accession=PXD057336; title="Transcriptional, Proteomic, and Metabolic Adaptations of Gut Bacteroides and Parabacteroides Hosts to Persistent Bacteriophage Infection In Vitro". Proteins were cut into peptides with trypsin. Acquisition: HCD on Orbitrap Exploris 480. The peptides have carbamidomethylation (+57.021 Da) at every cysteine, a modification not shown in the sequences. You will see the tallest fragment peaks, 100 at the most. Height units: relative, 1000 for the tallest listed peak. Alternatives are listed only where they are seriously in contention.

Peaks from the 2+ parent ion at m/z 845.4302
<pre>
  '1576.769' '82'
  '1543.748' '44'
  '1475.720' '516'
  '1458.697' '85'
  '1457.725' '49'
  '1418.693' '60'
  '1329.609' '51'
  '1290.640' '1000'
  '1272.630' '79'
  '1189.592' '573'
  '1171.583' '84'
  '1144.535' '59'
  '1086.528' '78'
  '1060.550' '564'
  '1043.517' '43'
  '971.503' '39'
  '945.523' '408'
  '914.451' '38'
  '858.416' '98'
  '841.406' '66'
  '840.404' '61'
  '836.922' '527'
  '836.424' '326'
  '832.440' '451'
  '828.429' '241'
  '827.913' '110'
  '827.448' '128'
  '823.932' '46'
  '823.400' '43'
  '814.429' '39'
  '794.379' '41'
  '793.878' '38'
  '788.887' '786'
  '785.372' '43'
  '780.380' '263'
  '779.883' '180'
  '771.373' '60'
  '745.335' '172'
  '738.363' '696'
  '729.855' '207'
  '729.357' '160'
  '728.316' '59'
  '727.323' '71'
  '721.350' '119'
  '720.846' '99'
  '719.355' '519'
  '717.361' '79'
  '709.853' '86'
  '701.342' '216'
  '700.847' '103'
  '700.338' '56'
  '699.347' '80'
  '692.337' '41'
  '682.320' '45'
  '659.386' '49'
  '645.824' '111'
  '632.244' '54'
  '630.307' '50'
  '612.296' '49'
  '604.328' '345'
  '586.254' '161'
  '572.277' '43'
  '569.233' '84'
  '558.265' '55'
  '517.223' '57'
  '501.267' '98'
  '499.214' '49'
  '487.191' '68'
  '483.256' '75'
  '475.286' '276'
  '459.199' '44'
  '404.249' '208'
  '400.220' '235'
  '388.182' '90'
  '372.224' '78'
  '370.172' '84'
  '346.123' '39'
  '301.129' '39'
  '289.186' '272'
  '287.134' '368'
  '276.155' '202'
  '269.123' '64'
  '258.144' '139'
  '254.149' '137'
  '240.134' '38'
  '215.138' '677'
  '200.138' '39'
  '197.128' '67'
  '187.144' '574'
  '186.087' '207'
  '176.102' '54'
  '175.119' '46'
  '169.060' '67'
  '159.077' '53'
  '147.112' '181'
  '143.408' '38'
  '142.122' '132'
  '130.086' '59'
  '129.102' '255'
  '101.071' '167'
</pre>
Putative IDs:
1) ITGQTEDLLDEAKEK: 0.99
PTMs: none
Theoretical neutral mass: 1688.8469 Da
Error: -0.6 ppm
Explained intensity: 83%
Bond coverage: 14 of 14
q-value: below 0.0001
Observed mass: 1688.846 Da
Stretches of unproven order: none
Fragment annotation:
147.112	y1
276.155	y2
404.249	y3
475.286	y4
604.328	y5
719.355	y6
832.440	y7
945.523	y8
1060.550	y9
1189.592	y10
1290.640	y11
645.824	y11++
1418.693	y12
709.853	y12++
1475.720	y13
738.363	y13++
1576.769	y14
788.887	y14++
215.138	b2
400.220	b4
501.267	b5
630.307	b6
745.335	b7
858.416	b8
971.503	b9
1086.528	b10
1543.748	b14
129.102	y1-H2O
130.086	y1-NH3
258.144	y2-H2O
701.342	y6-H2O
814.429	y7-H2O
1043.517	y9-NH3
1171.583	y10-H2O
1272.630	y11-H2O
700.847	y12-H2O++
1458.697	y13-NH3
729.357	y13-H2O++
729.855	y13-NH3++
779.883	y14-H2O++
780.380	y14-NH3++
197.128	b2-H2O
254.149	b3-H2O
483.256	b5-H2O
612.296	b6-H2O
727.323	b7-H2O
840.404	b8-H2O
699.347	b13-NH3++
187.144	a2
372.224	a4
836.424	parent-H2O++
836.922	parent-NH3++
159.077	internal TG
186.087	internal GQ
200.138	internal AK
269.123	internal TGQ-H2O
287.134	internal TGQ
346.123	internal TED
388.182	internal TGQT
101.071	imm Q
841.406	b8-H2O M+1